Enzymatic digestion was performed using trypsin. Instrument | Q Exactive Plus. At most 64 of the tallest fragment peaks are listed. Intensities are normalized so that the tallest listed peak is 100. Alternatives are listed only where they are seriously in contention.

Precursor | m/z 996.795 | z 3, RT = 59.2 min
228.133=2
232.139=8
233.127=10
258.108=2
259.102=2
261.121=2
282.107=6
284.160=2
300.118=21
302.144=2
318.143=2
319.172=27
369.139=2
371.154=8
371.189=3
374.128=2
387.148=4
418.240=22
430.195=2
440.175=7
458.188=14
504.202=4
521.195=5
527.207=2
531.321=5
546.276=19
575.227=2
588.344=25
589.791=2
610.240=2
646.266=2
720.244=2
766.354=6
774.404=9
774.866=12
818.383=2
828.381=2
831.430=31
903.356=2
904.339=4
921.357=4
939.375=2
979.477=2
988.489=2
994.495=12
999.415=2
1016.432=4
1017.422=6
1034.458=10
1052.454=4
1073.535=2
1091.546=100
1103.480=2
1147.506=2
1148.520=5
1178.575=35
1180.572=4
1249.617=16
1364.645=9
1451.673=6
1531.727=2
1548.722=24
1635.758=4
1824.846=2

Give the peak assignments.
* 232.139 = y2 +GR
* 319.172 = y3 +S
* 418.240 = y4 +V
* 531.321 = y5 +I
* 588.344 = y6 +G
* 774.404 = y7 +E(cam)
* 831.430 = y8 +G
* 994.495 = y9 +Y
* 1091.546 = y10 +P
* 546.276 = y10^2+
* 1178.575 = y11 +S
* 589.791 = y11^2+
* 1249.617 = y12 +A
* 1364.645 = y13 +D
* 1451.673 = y14 +S
* 1548.722 = y15 +P
* 774.866 = y15^2+
* 1635.758 = y16 +S
* 818.383 = y16^2+
* 259.102 = b3 +GNS
* 374.128 = b4 +D
* 521.195 = b5 +F
* 939.375 = b9
* 1052.454 = b10 +I
* 302.144 = y3-17
* 1073.535 = y10-18
* 766.354 = y15-17^2+
* 720.244 = b7-17
* 921.357 = b9-18
* 1148.520 = b11-17
* 233.127 = internal PY-28
* 261.121 = internal PY
* 282.107 = internal PSD-18
* 300.118 = internal PSD
* 318.143 = internal PYG
* 371.154 = internal PSDA
* 387.148 = internal SPSD
* 458.188 = internal PSDAS

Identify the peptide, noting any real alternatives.
1. GNSDFSETTIISTSPSDASPYGE(cam)GIVSGR - 0.90

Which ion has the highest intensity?
The peak at m/z 1091.546 is y10: the last 10 residues (PYGEGIVSGR), charge 1+.

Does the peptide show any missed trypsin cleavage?
No site was missed.

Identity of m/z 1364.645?
Ion y13 is the peak at m/z 1364.645: the last 13 residues (DASPYGEGIVSGR), charge 1+.

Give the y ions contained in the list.
y2, y3, y4, y5, y6, y7, y8, y9, y10, y11, y12, y13, y14, y15 and y16.